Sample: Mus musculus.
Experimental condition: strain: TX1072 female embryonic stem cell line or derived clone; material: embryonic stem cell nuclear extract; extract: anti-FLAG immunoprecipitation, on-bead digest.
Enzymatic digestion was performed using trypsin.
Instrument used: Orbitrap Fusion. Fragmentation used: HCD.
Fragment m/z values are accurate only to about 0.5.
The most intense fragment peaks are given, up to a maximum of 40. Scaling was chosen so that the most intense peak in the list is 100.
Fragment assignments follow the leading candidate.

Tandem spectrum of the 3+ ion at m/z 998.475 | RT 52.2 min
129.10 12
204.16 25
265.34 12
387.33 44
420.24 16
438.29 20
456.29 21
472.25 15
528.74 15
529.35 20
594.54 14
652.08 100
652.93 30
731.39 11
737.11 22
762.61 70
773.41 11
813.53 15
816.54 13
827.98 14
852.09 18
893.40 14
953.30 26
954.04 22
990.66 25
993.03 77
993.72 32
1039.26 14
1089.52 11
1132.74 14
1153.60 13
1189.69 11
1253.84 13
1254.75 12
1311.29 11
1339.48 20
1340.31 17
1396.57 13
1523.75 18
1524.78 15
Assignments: b11^2+ at 652.08 | b6^2+ at 387.33 | b17^2+ at 953.30 | y2 at 204.16 | b13^2+ at 737.11 | b25^2+ at 1339.48 | b4 at 529.35 | b15^2+ at 852.09 | b8^2+ at 472.25 | y8-NH3 at 813.53 | b9^2+ at 528.74 | b10^2+ at 594.54 | b19^2+ at 1039.26 | b25^3+ at 893.40 | b23^2+ at 1253.84 | a1 or y1-H2O at 129.10 | b4^2+ at 265.34 | y7 at 731.39 | y11 at 1089.52 | b6 at 773.41
Likeliest peptide: RRTDEDAVLMDGLTESDTASVNENGLGK
Posterior probability: 0.99
Next best: none in contention
Elemental formula: C120H201N37O50S | Monoisotopic mass: 2992.4044 Da | Explained intensity: 48% | Backbone bonds with an ion: 14 of 27 | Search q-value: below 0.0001 | Protein match: Isoform A of RNA-binding protein FXR1 (Fxr1, Q61584-2) | Precursor neutral mass: 2992.403 Da | Residues whose order the peaks leave open: R1-D4, E5-D6, A7-V8, G12-L13, T14-E15, S16-D17, T18-A19, S20-V21, N22-E23, N24-G25, G27-K28